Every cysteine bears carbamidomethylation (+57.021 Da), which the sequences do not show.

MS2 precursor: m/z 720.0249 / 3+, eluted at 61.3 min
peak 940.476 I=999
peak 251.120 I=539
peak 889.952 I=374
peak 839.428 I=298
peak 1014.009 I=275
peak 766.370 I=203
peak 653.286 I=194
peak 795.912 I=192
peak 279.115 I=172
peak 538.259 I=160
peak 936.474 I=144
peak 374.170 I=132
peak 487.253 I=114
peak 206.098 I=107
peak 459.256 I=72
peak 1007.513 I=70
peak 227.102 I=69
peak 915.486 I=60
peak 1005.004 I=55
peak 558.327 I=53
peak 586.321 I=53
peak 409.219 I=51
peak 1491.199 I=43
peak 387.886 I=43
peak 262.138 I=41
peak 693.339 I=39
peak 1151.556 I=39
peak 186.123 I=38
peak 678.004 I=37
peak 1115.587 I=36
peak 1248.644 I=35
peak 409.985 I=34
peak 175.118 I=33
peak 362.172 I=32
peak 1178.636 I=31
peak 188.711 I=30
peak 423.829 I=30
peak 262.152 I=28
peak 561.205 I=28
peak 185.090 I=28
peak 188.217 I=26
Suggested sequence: MFTTSGERAGLAGLLDEFSR
Estimated confidence: very strong
Mods: none
Calculated mass: 2157.0525 Da
Bond coverage: 14 of 19
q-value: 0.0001
Protein: Transmembrane protein (MSMEI_3598, I7GA82)
Position in protein: 35-54
Protein's organism: Mycolicibacterium smegmatis
Measured neutral mass: 2157.053 Da
Matched peaks:
peak 940.476 I=999 [y18^2]
peak 251.120 I=539 [a2]
peak 889.952 I=374 [y17^2]
peak 839.428 I=298 [y16^2]
peak 1014.009 I=275 [y19^2]
peak 766.370 I=203 [y6]
peak 653.286 I=194 [y5]
peak 795.912 I=192 [y15^2]
peak 279.115 I=172 [b2]
peak 538.259 I=160 [y4]
peak 936.474 I=144 [y8]
peak 374.170 I=132 [unassigned]
peak 487.253 I=114 [unassigned]
peak 206.098 I=107 [unassigned]
peak 459.256 I=72 [unassigned]
peak 1007.513 I=70 [y9]
peak 227.102 I=69 [unassigned]
peak 915.486 I=60 [unassigned]
peak 1005.004 I=55 [y19-H2O^2]
peak 558.327 I=53 [unassigned]
peak 586.321 I=53 [unassigned]
peak 409.219 I=51 [y3]
peak 1491.199 I=43 [unassigned]
peak 387.886 I=43 [unassigned]
peak 262.138 I=41 [unassigned]
peak 693.339 I=39 [unassigned]
peak 1151.556 I=39 [b11]
peak 186.123 I=38 [unassigned]
peak 678.004 I=37 [unassigned]
peak 1115.587 I=36 [unassigned]
peak 1248.644 I=35 [y12]
peak 409.985 I=34 [unassigned]
peak 175.118 I=33 [y1]
peak 362.172 I=32 [unassigned]
peak 1178.636 I=31 [unassigned]
peak 188.711 I=30 [unassigned]
peak 423.829 I=30 [unassigned]
peak 262.152 I=28 [y2]
peak 561.205 I=28 [unassigned]
peak 185.090 I=28 [unassigned]
peak 188.217 I=26 [unassigned]

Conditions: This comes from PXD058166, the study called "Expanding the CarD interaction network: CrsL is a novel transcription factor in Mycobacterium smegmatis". organism=Mycolicibacterium smegmatis. The sample: material: cells; genotype: ApeB-FLAG; treatment: anhydrotetracycline induction; dose: 10 ng/mL anhydrotetracycline; time: stationary phase (24 h); medium: Middlebrook 7H9 with 0.2% glycerol and 0.05% Tween 80; extract: anti-FLAG immunoprecipitation eluate. The peptides come from proteins digested with trypsin. Setup: Orbitrap Fusion Lumos, HCD.